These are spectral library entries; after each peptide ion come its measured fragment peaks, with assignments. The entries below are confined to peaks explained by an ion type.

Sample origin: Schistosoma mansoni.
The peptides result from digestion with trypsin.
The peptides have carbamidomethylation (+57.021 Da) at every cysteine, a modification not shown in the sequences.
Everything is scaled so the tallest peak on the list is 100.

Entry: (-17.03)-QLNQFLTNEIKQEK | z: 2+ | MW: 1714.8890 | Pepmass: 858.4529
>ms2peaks
120.080/12 F immonium
129.102/25 y1-H2O
130.086/9 y1-NH3
147.113/13 y1
197.128/17 a2
225.123/23 b2
226.082/11 internal NE-H2O
243.109/28 internal NQ
244.093/11 internal NE
258.145/9 y2-H2O
276.156/9 y2
339.166/59 b3
356.193/52 internal LNQ
386.204/17 y3-H2O
387.187/17 y3-NH3
404.214/21 y3
450.199/21 b4-NH3
458.225/14 internal LTNE
467.225/86 b4
532.309/42 y4
586.297/15 a5
597.268/10 b5-NH3
614.294/60 b5
645.393/16 y5
774.433/10 y6
888.478/26 y7
972.503/10 y8-NH3
989.526/100 y8
1102.611/80 y9
1249.681/48 y10
//
Est. probability: 99%

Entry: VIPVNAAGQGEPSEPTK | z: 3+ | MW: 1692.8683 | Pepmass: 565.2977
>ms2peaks
129.066/6 internal AG
129.102/43 y1-H2O
130.086/13 y1-NH3
147.113/16 y1
169.134/16 internal PV-CO
185.165/46 a2
186.087/13 internal NA
187.071/8 internal GE
197.129/13 internal PV
213.160/12 b2
248.161/8 y2
311.171/23 internal PVN
345.213/41 y3
382.208/19 internal PVNA
453.247/11 internal PVNAA
456.245/6 y4-H2O
561.289/7 y5
658.340/100 y6
844.401/28 y8
1029.480/13 y10
1100.517/6 y11
//
Est. probability: 99%

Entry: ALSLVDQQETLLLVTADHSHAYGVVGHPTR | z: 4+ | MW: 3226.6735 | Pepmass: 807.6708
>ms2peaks
244.092/16 internal DQ
244.165/17 a3
254.149/36 b3-H2O
272.160/25 b3
367.234/15 b4-H2O
373.220/28 y3
567.302/25 y5
666.368/25 y6
822.460/34 y8
985.521/46 y9
1056.558/51 y10
1122.592/13 y21²⁺
1193.614/51 y11
1280.655/37 y12
1399.698/17 y13-H2O
1417.705/77 y13
1603.760/50 y15
1704.811/81 y16
1803.872/95 y17
1898.940/19 y18-H2O
1916.968/100 y18
2030.057/90 y19
2143.134/38 y20
2244.199/32 y21
2373.214/36 y22
//
Est. probability: 90%